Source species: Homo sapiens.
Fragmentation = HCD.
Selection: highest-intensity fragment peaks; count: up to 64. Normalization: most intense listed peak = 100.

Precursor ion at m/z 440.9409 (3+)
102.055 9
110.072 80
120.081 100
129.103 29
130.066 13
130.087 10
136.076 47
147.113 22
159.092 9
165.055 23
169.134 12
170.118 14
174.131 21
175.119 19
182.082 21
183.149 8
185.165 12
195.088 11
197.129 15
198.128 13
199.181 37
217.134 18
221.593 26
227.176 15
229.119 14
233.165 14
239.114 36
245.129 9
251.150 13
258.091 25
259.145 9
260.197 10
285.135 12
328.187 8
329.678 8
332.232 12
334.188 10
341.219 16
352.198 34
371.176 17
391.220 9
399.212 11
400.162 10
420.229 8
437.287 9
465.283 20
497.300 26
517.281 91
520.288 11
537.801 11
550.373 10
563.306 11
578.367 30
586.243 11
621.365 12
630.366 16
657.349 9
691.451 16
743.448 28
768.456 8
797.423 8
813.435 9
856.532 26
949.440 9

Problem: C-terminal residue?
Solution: The residue is lysine (K).

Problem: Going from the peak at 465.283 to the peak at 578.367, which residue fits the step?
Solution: The residue mass of leucine or isoleucine (L/I) is 113.084, which matches the gap of 113.084.

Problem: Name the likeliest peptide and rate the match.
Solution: LLTHLLLPC[Carbamidomethyl]LK
Confidence in the match: 99%
Not ruled out: none in contention

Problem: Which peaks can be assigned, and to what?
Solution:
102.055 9 ?
110.072 80 Imm-H
120.081 100 ?
129.103 29 y1-H2O
130.066 13 ?
130.087 10 y1-NH3
136.076 47 ?
147.113 22 y1
159.092 9 ?
165.055 23 ?
169.134 12 ?
170.118 14 ?
174.131 21 ?
175.119 19 ?
182.082 21 ?
183.149 8 ?
185.165 12 ?
195.088 11 ?
197.129 15 ?
198.128 13 ?
199.181 37 a2
217.134 18 ?
221.593 26 ?
227.176 15 b2
229.119 14 ?
233.165 14 ?
239.114 36 ?
245.129 9 ?
251.150 13 ?
258.091 25 ?
259.145 9 y4^2
260.197 10 y2
285.135 12 ?
328.187 8 ?
329.678 8 ?
332.232 12 ?
334.188 10 int(LTH-H2O)
341.219 16 ?
352.198 34 int(LTH)
371.176 17 int(LPC[Carbamidomethyl])
391.220 9 ?
399.212 11 ?
400.162 10 ?
420.229 8 y3
437.287 9 a4
465.283 20 b4
497.300 26 y8^2
517.281 91 y4
520.288 11 ?
537.801 11 ?
550.373 10 a5
563.306 11 ?
578.367 30 b5
586.243 11 ?
621.365 12 ?
630.366 16 y5
657.349 9 ?
691.451 16 b6
743.448 28 y6
768.456 8 ?
797.423 8 ?
813.435 9 ?
856.532 26 y7
949.440 9 ?